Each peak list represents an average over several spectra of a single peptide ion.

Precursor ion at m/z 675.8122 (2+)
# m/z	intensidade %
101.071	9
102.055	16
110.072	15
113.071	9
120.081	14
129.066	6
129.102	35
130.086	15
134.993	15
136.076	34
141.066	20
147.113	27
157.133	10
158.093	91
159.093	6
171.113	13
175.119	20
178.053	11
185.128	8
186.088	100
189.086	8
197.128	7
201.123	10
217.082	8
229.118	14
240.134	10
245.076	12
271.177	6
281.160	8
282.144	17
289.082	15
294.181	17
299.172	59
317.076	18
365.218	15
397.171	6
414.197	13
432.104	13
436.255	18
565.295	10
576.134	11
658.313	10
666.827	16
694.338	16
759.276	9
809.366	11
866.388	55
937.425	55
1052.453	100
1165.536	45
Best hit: NALDAGDEEAAFK
Match confidence: 0.99
Competing matches: none in contention
Modifications: none
Monoisotopic mass: 1349.6099 Da
Share of listed intensity explained: 77%
Residues the ladder does not order: N1-A2
Assigned peaks: 1052.453 y10 | 186.088 b2 | 158.093 a2 | 299.172 b3 | 937.425 y9 | 866.388 y8 | 1165.536 y11 | 129.102 y1-18 | 147.113 y1 | 436.255 y4 | 294.181 y2 | 282.144 b3-17 | 694.338 y6 | 102.055 imm E | 130.086 y1-17 | 365.218 y3 | 120.081 imm F | 229.118 int. LD | 414.197 b4 | 245.076 int. DE | 809.366 y7 | 565.295 y5 | 201.123 int. LD-28 | 157.133 int. AL-28 | 101.071 int. AG-28 | 217.082 int. DE-28 | 281.160 b3-18 | 185.128 int. AL | 397.171 b4-17 | 159.093 a2 13C | 129.066 int. AG | 271.177 a3

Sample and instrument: Sample origin: Escherichia coli. Acquired with HCD fragmentation.